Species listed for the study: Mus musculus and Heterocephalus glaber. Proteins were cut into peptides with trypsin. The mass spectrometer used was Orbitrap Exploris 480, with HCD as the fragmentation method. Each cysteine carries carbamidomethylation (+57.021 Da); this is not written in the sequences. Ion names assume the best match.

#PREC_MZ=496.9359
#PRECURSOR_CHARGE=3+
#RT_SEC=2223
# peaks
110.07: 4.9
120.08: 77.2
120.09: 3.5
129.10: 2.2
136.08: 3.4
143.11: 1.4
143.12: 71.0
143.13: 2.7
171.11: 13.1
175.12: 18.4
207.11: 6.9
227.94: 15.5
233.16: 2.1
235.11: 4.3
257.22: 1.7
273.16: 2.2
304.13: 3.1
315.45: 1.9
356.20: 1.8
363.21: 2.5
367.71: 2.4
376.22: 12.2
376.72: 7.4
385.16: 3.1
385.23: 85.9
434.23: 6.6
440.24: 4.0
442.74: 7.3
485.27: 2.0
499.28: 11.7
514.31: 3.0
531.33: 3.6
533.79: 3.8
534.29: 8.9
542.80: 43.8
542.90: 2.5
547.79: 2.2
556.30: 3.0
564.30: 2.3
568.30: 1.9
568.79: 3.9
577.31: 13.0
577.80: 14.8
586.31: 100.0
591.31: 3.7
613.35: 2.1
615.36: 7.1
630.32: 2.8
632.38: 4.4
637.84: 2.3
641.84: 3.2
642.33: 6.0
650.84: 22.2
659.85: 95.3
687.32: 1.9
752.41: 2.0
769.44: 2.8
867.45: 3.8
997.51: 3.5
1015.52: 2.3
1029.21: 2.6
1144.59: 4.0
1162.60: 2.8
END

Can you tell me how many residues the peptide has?
A total of 13 residues.

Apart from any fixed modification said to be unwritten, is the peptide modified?
No, none.

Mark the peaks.
175.12 y1 +R, 531.33 y4 +SIR, 632.38 y5 +T, 769.44 y6 +H, 385.23 y6 2+, 442.74 y7 2+ +D, 499.28 y8 2+ +L, 542.80 y9 2+ +S, 586.31 y10 2+ +S, 659.85 y11 2+ +F, 171.11 b2 +GL, 514.31 y4-NH3, 615.36 y5-NH3, 752.41 y6-NH3, 376.22 y6-H2O 2+, 376.72 y6-NH3 2+, 434.23 y7-NH3 2+, 533.79 y9-H2O 2+, 534.29 y9-NH3 2+, 577.31 y10-H2O 2+, 577.80 y10-NH3 2+, 650.84 y11-H2O 2+, 143.12 a2, 207.11 FS-CO internal, 235.11 FS internal, 110.07 immonium H, 120.08 immonium F

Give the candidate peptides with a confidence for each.
GLFSSLDHTSIRR (0.99)

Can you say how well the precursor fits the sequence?
Calc. m/z 496.9354, error +0.9 ppm.